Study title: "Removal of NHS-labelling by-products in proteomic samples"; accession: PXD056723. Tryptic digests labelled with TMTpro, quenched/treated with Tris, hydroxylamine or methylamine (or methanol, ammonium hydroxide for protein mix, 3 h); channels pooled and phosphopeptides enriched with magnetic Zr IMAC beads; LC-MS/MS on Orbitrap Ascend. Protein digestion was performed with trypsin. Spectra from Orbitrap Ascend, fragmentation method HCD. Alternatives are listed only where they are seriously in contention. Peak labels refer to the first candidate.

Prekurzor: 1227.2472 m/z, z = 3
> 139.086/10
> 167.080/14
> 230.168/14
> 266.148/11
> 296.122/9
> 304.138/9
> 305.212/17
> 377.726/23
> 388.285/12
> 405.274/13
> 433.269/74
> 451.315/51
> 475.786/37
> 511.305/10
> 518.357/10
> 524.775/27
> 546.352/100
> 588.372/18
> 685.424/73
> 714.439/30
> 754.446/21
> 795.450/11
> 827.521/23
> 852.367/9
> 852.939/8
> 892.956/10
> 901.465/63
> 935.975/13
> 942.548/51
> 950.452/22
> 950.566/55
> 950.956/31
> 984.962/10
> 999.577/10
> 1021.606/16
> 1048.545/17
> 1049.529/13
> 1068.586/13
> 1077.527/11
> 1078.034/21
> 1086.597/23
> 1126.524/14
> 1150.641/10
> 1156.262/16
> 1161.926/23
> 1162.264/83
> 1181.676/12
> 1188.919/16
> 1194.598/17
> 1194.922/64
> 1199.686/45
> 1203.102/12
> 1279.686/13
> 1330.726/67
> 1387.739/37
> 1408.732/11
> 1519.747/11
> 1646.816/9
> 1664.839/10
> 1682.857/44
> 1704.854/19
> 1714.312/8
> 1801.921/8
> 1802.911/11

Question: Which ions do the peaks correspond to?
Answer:
internal PPA: 266.148
intact tag: 305.212
y4-H3PO4^2: 377.726
a1: 405.274
b1: 433.269
y1: 451.315
y6-H3PO4^2: 475.786
y7-H3PO4^2: 511.305
a2: 518.357
y6^2: 524.775
b2: 546.352
y2: 588.372
y3: 685.424
b4: 714.439
y4-H3PO4: 754.446
b5: 827.521
y13-H3PO4^2: 852.939
y14-H3PO4^2: 901.465
b6: 942.548
y14^2: 950.452
y6-H3PO4: 950.566
y14^2 isotope: 950.956
y15-H3PO4^2: 984.962
b7: 999.577
y7-H3PO4: 1021.606
y6: 1048.545
b8-H2O: 1068.586
b8: 1086.597
y18-H3PO4^2: 1126.524
y8-H3PO4: 1150.641
b9-H2O: 1181.676
b9: 1199.686
y9-H3PO4: 1279.686
b10: 1330.726
b11: 1387.739
y10-H3PO4: 1408.732
b14-H3PO4: 1682.857
y14-H3PO4: 1801.921
y14-H3PO4 isotope: 1802.911

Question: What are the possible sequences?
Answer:
1. [+304.2071]-QLPALDGSLMGPES[+79.9663]PPAQEEEAPVS[+79.9663]PHK[+304.2071] - 99%

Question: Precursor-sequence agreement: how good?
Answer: Using the theoretical m/z of 1227.2586, one obtains an error of -9.3 ppm.

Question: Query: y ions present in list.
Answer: y1, y2, y3, y6 and y14.

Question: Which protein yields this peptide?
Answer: Protein KRI1 homolog (KRI1, Q8N9T8, Homo sapiens), residues 615 to 642.

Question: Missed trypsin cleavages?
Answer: No, none.